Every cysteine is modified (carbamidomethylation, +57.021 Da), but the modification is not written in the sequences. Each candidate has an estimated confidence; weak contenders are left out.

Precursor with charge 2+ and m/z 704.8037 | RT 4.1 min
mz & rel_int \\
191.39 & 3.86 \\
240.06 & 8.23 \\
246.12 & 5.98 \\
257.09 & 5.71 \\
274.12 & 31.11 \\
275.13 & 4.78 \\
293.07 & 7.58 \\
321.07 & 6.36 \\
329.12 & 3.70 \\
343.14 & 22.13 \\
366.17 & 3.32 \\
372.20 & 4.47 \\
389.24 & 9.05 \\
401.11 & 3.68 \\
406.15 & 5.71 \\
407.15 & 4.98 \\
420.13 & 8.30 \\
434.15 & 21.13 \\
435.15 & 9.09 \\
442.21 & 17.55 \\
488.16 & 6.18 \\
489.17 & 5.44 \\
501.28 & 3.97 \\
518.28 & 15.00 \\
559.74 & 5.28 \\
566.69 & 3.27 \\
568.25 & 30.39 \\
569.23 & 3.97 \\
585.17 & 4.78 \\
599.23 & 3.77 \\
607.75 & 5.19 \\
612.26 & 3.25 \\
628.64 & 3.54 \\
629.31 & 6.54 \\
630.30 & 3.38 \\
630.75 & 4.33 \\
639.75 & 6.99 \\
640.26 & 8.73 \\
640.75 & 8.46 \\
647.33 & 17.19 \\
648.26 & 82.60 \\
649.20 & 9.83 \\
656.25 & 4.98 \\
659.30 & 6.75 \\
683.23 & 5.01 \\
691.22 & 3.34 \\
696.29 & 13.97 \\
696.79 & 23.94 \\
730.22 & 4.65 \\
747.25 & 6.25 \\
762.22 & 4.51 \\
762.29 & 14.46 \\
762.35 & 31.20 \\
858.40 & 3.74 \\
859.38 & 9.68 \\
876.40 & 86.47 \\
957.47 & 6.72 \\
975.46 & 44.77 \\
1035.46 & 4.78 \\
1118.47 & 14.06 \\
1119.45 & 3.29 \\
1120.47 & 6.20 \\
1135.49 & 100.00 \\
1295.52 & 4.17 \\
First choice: LCCVNDEENKK (0.99)
Chemical formula: C55H93N17O22S2
Monoisotopic mass: 1407.6123 Da
Precursor mass error: -13.8 ppm
Share of listed intensity explained: 74%
Bond coverage: 8 of 10
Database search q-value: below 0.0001
Observed mass: 1407.593 Da
Identified fragments: 246.12 = a_2; 274.12 = b_2; 293.07 = int. CC-CO; 321.07 = int. CC; 389.24 = y_3; 406.15 = a_3; 420.13 = int. CCV; 434.15 = b_3; 488.16 = int. NDEE; 489.17 = int. CVND; 518.28 = y_4; 559.74 = y_9-NH3²⁺; 568.25 = y_9²⁺; 629.31 = y_5-H2O; 630.30 = y_5-NH3; 639.75 = y_10-NH3²⁺; 640.26 = y_10-NH3²⁺ iso1; 647.33 = y_5; 648.26 = y_10²⁺; 696.29 = prec-NH3²⁺; 762.29 = b_6; 762.35 = y_6; 858.40 = y_7-H2O; 859.38 = y_7-NH3; 876.40 = y_7; 957.47 = y_8-H2O; 975.46 = y_8; 1118.47 = y_9-NH3; 1135.49 = y_9; 1295.52 = y_10

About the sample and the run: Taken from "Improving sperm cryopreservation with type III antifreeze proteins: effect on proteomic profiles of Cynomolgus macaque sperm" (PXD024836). Experimental condition: organism: Macaca fascicularis; material: sperm. The peptides result from digestion with trypsin. Spectrometer: timsTOF Pro.